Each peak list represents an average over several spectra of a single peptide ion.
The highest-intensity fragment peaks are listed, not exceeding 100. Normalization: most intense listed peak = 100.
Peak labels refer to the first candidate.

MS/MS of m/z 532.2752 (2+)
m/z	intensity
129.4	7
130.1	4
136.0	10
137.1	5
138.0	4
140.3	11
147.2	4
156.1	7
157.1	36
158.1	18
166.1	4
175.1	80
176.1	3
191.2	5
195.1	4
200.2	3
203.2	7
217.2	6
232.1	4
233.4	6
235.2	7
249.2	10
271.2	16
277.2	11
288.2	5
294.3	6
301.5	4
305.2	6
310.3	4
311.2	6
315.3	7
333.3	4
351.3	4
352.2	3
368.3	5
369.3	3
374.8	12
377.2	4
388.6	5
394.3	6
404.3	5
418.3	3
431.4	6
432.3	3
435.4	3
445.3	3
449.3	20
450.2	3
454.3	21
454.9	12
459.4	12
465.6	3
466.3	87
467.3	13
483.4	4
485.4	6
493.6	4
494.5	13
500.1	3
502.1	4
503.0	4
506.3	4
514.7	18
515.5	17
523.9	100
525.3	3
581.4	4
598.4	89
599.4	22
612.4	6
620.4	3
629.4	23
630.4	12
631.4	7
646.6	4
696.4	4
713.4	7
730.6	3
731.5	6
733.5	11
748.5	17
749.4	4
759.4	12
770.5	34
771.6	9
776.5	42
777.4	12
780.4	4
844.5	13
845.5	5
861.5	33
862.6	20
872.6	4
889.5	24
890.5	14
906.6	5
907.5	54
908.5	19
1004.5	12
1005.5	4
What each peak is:
m/z 175.1: y1
m/z 288.2: y2
m/z 435.4: y3
m/z 598.4: y4
m/z 713.4: y5
m/z 770.5: y6
m/z 907.5: y7
m/z 454.3: y7²⁺
m/z 294.3: b2
m/z 351.3: b3
m/z 466.3: b4
m/z 629.4: b5
m/z 776.5: b6
m/z 889.5: b7
m/z 271.2: y2-NH3
m/z 418.3: y3-NH3
m/z 581.4: y4-NH3
m/z 696.4: y5-NH3
m/z 277.2: b2-NH3
m/z 333.3: b3-H2O
m/z 449.3: b4-NH3
m/z 612.4: b5-NH3
m/z 759.4: b6-NH3
m/z 872.6: b7-NH3
m/z 748.5: a6
m/z 450.2: b4-NH3 isotope
m/z 467.3: b4 isotope
m/z 599.4: y4 isotope
m/z 630.4: b5 isotope
m/z 771.6: y6 isotope
m/z 777.4: b6 isotope
m/z 908.5: y7 isotope
ID: RHGDYFLR - near certain, 99%
Mods: none; Calculated monoisotopic mass: 1062.5359 Da; Explained intensity: 53%

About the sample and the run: The origin of the sample is Zea mays. Precursors were fragmented using HCD. Fragments were measured at unit resolution, so match them within 0.5 m/z.